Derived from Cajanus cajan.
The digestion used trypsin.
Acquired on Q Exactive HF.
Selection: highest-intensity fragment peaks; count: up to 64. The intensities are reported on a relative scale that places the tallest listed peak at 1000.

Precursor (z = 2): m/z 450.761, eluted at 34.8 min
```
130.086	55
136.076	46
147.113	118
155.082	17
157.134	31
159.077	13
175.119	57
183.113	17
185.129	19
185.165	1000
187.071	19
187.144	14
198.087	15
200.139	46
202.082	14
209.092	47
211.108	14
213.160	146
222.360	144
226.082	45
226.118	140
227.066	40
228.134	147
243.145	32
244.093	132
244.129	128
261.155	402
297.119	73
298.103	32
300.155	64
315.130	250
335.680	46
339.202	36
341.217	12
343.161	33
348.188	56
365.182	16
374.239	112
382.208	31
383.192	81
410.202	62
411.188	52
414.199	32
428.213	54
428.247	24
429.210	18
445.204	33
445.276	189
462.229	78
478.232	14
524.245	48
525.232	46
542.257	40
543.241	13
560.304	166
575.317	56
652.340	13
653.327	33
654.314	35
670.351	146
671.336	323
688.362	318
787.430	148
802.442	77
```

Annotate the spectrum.
y1 +K at 147.113, y2 +N at 261.155, y3 +I at 374.239, y4 +A at 445.276, y5 +D at 560.304, y6 +Q at 688.362, y7 +V at 787.430, b2 +LV at 213.160, b3 +Q at 341.217, y1-NH3 at 130.086, y2-H2O at 243.145, y2-NH3 at 244.129, y4-NH3 at 428.247, y6-H2O at 670.351, y6-NH3 at 671.336, y6-H2O++ at 335.680, a2 at 185.165, internal-AI-CO at 157.134, internal-DA-CO at 159.077, internal-AI at 185.129, internal-DA at 187.071, internal-VQ-CO at 200.139, internal-VQ at 228.134, internal-QD at 244.093, internal-DAI at 300.155, internal-QDA at 315.130, internal-VQD at 343.161, internal-VQDA at 414.199, internal-QDAI at 428.213

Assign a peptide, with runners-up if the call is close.
LVQDAINK
Match confidence: 99%

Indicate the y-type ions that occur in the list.
y1, y2, y3, y4, y5, y6 and y7.

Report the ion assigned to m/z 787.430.
m/z 787.430 = y7; the last 7 residues (VQDAINK), charge 1+.